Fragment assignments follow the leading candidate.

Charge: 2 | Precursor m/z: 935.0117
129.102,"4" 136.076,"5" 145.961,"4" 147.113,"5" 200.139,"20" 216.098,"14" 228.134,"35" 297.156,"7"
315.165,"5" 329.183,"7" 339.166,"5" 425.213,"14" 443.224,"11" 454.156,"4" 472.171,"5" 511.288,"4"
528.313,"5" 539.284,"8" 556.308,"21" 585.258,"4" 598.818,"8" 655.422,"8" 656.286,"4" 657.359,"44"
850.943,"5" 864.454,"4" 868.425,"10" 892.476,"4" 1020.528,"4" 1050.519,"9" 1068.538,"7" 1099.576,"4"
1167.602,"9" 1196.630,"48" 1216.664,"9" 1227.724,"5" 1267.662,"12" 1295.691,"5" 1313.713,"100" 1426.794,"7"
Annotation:
- y(1)+ +K, 147.11
- y(8)+, 892.48
- y(9)+ +Q, 1020.53
- y(11)+ +PV, 1216.66
- y(12)+ +P, 1313.71
- y(12)++, 657.36
- y(13)+ +L, 1426.79
- b(2)+ +NL, 228.13
- b(3)+ +S, 315.17
- b(4)+ +Q, 443.22
- b(5)+ +L, 556.31
- y(1)-H2O+, 129.10
- y(12)-H2O+, 1295.69
- b(3)-H2O+, 297.16
- b(4)-H2O+, 425.21
- b(5)-NH3+, 539.28
- a(2)+, 200.14
- a(5)+, 528.31
- internal SQ, 216.10
- internal LSQ, 329.18
Possible peptides:
  NLSQLPPVQTVMDSLVK (prob. 99%)
PTMs: none
Chemical formula: C82H141N21O26S
Explained intensity: 67%
Backbone bonds with an ion: 8 of 16
Residues whose order the peaks leave open: N1-L2, P7-V8, T10-V16

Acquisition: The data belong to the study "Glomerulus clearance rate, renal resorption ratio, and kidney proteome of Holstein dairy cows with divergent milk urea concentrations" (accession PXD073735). Species sampled: Bos taurus. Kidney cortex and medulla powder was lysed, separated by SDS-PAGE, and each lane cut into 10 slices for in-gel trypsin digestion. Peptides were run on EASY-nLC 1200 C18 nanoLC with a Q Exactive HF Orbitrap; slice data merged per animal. The sample: strain: German Holstein; material: kidney cortex and medulla; medium: total mixed ration, 15% crude protein. The digesting enzyme was trypsin. MS/MS acquired on Q Exactive HF.